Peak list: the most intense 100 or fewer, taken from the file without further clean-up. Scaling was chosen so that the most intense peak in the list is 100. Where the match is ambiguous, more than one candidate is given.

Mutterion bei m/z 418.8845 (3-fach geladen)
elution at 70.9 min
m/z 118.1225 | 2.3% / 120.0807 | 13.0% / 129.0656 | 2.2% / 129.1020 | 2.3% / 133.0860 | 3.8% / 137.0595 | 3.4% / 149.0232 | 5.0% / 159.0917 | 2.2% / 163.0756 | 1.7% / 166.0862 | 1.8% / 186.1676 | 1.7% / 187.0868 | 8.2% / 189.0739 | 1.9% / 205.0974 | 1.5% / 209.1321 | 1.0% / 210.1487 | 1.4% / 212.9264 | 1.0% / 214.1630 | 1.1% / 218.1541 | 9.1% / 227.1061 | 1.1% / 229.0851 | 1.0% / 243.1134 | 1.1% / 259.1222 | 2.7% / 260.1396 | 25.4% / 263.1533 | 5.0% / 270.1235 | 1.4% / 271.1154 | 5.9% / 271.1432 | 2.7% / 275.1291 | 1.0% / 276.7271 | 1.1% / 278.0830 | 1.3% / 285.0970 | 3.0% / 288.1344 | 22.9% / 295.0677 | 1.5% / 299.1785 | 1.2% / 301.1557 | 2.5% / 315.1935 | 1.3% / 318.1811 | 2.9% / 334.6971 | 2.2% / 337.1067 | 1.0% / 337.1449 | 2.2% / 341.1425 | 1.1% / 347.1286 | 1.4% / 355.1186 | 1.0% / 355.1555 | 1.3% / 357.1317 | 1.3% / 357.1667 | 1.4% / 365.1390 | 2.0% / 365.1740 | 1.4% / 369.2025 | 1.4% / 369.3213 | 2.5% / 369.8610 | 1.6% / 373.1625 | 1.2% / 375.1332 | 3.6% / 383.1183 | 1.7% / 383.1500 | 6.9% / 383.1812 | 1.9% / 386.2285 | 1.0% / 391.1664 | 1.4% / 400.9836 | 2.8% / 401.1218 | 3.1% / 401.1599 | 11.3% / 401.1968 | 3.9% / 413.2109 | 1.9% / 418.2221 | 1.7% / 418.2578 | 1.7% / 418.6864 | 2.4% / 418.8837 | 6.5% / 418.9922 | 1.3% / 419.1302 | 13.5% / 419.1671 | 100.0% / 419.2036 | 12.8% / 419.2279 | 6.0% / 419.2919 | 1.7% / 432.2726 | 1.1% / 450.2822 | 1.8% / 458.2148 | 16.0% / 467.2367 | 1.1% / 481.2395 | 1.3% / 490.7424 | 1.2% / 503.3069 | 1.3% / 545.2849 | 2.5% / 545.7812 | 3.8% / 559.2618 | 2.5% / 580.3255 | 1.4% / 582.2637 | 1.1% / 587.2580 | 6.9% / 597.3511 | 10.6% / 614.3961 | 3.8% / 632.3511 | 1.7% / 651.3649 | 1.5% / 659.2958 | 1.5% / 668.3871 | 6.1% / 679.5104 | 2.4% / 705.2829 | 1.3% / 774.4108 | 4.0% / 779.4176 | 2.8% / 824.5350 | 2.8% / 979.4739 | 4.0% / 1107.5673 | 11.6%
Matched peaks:
y1: 166.0862
y3: 450.2822
y4: 597.3511
y4++: 299.1785
y5: 668.3871
y5++: 334.6971
b3: 458.2148
b4: 587.2580
b7++: 481.2395
b8++: 545.2849
y3-H2O: 432.2726
y4-NH3: 580.3255
y5-NH3: 651.3649
y6-H2O: 779.4176
a2: 315.1935
a4: 559.2618
precursor-NH3+++: 413.2109
precursor+++: 418.8837
internal-AFRK: 503.3069
imm F: 120.0807
imm W: 159.0917
Assignment: RWDEAFRKF
P(correct): 0.99
Could also be: n/a
PTMs: none
Formula: C59H83N17O14
Error: +0.9 ppm
Intensity explained: 19%
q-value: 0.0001
Protein match: DNA repair nuclease/redox regulator APEX1 (APEX1, P27695)
Residues: 187-195
Protein's organism: Homo sapiens
Stretches of unproven order: R1-D3

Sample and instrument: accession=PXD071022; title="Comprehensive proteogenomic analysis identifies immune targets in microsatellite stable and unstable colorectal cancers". Organism: Homo sapiens. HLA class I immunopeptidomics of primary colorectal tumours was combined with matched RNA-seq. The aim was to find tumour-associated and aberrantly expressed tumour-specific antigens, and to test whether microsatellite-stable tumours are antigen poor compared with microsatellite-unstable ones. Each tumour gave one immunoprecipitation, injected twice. Recorded for this sample: material: primary tumor tissue (sigmoid colon); clinical group: colon adenocarcinoma; extract: HLA class I peptides (W6/32 immunoprecipitation). The peptides went into the measurement without being digested by a protease. The spectra were recorded on Orbitrap Ascend.